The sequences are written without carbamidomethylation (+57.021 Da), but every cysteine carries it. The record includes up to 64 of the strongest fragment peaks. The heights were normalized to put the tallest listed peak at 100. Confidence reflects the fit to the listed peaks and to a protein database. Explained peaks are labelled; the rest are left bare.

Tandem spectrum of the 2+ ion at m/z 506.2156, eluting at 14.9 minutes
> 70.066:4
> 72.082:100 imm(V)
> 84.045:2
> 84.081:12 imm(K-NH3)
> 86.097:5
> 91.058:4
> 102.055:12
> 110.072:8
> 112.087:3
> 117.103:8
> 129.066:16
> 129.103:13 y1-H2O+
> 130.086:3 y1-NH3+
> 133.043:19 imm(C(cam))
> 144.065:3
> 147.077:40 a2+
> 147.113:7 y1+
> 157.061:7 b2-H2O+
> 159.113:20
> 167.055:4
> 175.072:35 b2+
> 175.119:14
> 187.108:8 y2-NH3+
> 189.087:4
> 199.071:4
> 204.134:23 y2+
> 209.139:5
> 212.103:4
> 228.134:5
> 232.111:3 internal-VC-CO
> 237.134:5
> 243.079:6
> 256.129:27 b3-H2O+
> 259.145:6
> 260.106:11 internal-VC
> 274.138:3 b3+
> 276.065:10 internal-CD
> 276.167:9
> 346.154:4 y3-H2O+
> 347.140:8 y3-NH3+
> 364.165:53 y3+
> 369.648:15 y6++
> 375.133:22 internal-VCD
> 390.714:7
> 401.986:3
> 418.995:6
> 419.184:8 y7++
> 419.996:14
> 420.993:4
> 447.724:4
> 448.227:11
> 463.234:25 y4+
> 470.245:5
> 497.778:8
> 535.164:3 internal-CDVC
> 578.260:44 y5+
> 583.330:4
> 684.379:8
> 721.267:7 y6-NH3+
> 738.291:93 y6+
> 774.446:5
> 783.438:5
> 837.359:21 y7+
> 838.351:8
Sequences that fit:
* SSVCDVCGK: confident, 99%
Chemical formula: C38H66N12O16S2
Explained intensity: 72%
Bond coverage: 7 of 8
Protein match: Large ribosomal subunit protein bL28 (rpmB, Q0RDM4)
Position in protein: 5-13
Species: Frankia alni
Stretches of unproven order: none

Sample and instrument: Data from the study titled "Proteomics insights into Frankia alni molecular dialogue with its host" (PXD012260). In terms of species, the sample is from Frankia alni ACN14a. Recorded for this sample: strain: ACN14a. Proteolysis was carried out with trypsin. Acquired on Q Exactive.